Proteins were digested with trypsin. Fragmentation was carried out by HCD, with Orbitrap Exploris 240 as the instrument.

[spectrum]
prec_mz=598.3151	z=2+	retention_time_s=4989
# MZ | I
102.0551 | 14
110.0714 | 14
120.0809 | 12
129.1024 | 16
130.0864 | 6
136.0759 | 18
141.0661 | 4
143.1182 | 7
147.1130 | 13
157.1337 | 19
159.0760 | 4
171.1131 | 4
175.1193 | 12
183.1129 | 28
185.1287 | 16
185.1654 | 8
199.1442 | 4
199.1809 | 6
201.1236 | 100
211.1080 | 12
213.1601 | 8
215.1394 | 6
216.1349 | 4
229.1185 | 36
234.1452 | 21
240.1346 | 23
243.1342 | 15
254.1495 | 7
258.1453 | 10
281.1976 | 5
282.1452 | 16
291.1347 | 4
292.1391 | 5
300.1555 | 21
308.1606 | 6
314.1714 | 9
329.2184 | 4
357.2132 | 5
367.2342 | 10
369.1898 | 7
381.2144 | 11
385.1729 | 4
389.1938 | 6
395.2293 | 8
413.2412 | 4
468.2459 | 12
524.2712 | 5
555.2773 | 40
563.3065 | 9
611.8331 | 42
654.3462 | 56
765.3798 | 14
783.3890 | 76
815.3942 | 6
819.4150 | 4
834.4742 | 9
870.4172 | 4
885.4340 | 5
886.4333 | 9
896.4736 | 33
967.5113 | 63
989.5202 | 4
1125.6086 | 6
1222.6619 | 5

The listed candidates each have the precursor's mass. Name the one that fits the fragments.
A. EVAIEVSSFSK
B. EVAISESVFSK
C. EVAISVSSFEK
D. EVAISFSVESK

Option: A; peptide: EVAIEVSSFSK. Match counts for b and y ions: 12 for A, 9 for B, 7 for C and 8 for D.

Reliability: confident
Annotated peaks: 102.0551 a1 | 120.0809 imm(F) | 129.1024 y1-H2O | 130.0864 y1-NH3 | 143.1182 VA-CO internal | 147.1130 y1 | 157.1337 AI-CO internal | 171.1131 VA internal | 185.1287 AI internal | 201.1236 a2 | 211.1080 b2-H2O | 215.1394 IE-CO internal | 216.1349 y2-H2O | 229.1185 b2 | 234.1452 y2 | 243.1342 IE internal | 282.1452 b3-H2O | 300.1555 b3 | 314.1714 AIE internal | 381.2144 y3 | 395.2293 b4-H2O | 413.2412 b4 | 468.2459 y4 | 524.2712 b5-H2O | 555.2773 y5 | 654.3462 y6 | 765.3798 y7-H2O | 783.3890 y7 | 896.4736 y8 | 967.5113 y9